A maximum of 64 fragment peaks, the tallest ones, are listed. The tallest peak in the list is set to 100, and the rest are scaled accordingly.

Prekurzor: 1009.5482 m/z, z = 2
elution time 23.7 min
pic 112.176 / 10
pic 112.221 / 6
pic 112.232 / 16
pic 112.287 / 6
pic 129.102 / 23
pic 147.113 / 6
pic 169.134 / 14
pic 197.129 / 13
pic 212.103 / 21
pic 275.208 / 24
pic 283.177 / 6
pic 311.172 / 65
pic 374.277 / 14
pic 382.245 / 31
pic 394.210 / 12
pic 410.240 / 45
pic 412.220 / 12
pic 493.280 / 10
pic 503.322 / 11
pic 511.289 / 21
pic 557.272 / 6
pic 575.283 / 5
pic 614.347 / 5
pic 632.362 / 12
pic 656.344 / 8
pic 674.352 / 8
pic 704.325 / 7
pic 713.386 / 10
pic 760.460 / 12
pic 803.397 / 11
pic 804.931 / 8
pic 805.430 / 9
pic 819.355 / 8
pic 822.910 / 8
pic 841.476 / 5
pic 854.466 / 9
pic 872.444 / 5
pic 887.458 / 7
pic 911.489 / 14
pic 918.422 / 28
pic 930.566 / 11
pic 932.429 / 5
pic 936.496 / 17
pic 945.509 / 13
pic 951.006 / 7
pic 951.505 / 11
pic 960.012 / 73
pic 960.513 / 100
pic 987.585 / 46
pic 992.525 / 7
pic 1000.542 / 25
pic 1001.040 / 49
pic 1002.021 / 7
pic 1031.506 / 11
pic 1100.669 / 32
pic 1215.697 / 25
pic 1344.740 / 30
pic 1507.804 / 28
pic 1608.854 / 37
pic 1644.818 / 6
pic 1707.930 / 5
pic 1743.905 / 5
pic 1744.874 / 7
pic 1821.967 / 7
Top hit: VPNVTYEDIGGLKEEVKK
Certainty: 99%
Elemental formula: C90H148N22O30
Calculated mass: 2017.0732 Da
Precursor mass error: +4.3 ppm
Bonds covered: 16 of 17
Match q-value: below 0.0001
Source protein: CDC48 cell division cycle protein family member (MMP0176, Q6M0U2)
Position in protein: 171-188
Organism: Methanococcus maripaludis
Residues the ladder does not order: G11-L12
Fragment annotation:
m/z 129.102: y1-H2O
m/z 147.113: y1
m/z 169.134: a2
m/z 197.129: b2
m/z 212.103: internal PN
m/z 275.208: y2
m/z 283.177: a3
m/z 311.172: b3
m/z 374.277: y3
m/z 382.245: a4
m/z 410.240: b4
m/z 412.220: internal PNVT
m/z 493.280: b5-H2O
m/z 503.322: y4
m/z 511.289: b5
m/z 575.283: internal PNVTY
m/z 614.347: y5-H2O
m/z 632.362: y5
m/z 656.344: b6-H2O
m/z 674.352: b6
m/z 704.325: internal PNVTYE
m/z 760.460: y6
m/z 803.397: b7
m/z 804.931: y14^2+
m/z 805.430: y14^2+ 13C
m/z 822.910: b15^2+
m/z 854.466: y15^2+
m/z 872.444: b16^2+
m/z 911.489: y16^2+
m/z 918.422: b8
m/z 930.566: y8
m/z 936.496: b17^2+
m/z 951.006: y17-H2O^2+
m/z 951.505: y17-NH3^2+
m/z 960.012: y17^2+
m/z 960.513: y17^2+ 13C
m/z 987.585: y9
m/z 1000.542: precursor-H2O^2+
m/z 1001.040: precursor-NH3^2+
m/z 1031.506: b9
m/z 1100.669: y10
m/z 1215.697: y11
m/z 1344.740: y12
m/z 1507.804: y13
m/z 1608.854: y14
m/z 1644.818: b15
m/z 1707.930: y15
m/z 1821.967: y16

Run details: Species listed for the study: Nitratidesulfovibrio vulgaris str. Hildenborough and Methanococcus maripaludis S2. The sample: treatment: monoculture; material: whole cells; medium: CCMA medium, anaerobic, 37 °C; time: stationary phase. The proteins had been digested by trypsin. These are HCD spectra acquired on Orbitrap Exploris 480.